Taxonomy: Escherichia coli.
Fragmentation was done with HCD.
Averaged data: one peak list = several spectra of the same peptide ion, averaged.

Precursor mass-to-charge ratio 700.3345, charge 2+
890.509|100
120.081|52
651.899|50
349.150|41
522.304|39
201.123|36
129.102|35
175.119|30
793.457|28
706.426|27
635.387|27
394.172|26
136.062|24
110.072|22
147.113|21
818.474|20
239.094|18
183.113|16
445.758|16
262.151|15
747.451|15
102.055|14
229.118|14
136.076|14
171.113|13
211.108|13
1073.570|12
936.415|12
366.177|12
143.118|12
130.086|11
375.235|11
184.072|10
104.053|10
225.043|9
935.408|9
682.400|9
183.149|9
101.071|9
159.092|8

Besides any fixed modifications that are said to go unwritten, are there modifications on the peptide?
Yes, it has phosphorylation on S3.

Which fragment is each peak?
175.119 y1 | 262.151 y2 | 375.235 y3 | 522.304 y4 | 635.387 y5 | 706.426 y6 | 793.457 y7 | 890.509 y8 | 445.758 y8 2+ | 229.118 b2 | 1073.570 y10-H3PO4 | 211.108 b2-H2O | 102.055 a1 | 201.123 a2 | 120.081 imm. F

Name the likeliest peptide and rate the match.
EVS[+79.9663]NPSAIFLSR, confident